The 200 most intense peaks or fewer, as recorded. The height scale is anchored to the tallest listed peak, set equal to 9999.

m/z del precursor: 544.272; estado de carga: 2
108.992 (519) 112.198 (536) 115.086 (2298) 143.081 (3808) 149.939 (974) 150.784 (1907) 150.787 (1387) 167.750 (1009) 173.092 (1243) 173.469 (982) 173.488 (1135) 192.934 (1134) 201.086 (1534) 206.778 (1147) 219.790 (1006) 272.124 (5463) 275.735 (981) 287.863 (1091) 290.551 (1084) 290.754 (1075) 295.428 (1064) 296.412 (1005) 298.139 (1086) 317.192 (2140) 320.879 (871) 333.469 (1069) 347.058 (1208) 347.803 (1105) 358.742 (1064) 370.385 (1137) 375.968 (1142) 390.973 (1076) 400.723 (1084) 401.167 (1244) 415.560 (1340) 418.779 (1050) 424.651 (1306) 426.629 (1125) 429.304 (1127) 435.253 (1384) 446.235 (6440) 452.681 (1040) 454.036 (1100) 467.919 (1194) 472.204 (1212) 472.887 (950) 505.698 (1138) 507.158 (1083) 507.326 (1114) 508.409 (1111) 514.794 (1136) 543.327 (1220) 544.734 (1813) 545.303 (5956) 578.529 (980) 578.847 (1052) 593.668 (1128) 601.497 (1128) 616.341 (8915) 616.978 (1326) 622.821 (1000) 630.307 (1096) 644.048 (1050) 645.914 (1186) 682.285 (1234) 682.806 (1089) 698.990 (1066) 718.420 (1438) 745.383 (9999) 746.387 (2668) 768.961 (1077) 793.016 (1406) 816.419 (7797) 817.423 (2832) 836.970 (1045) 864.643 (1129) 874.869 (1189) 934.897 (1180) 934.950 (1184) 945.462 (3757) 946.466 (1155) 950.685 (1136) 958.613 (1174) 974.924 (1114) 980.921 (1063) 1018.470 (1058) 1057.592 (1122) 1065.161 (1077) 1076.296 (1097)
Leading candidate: AAEAEAVEAAR
Assignment confidence: 0.99
Chemical formula: C44H74N14O18
Explained intensity: 40%
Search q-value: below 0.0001
Source protein: AAA+ ATPase domain-containing protein (CHLRE_17g747247v5, A0A2K3CS49)
Protein's organism: Chlamydomonas reinhardtii
Fragment matches: 115.086 is a2; 143.081 is b2; 272.124 is b3; 317.192 is y3; 401.167 is internal-AEAE; 446.235 is y4; 472.204 is b5; 616.341 is y6; 745.383 is y7; 746.387 is y7 isotope; 816.419 is y8; 817.423 is y8 isotope; 945.462 is y9; 946.466 is y9 isotope

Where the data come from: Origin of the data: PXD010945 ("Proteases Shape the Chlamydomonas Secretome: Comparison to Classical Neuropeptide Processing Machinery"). The analysed material came from Chlamydomonas reinhardtii. The sample: material: soluble secretome of mating gametes; extract: SDS-PAGE gel slice, tryptic digest. Proteins were subjected to digestion with trypsin. Instrument = Orbitrap Fusion.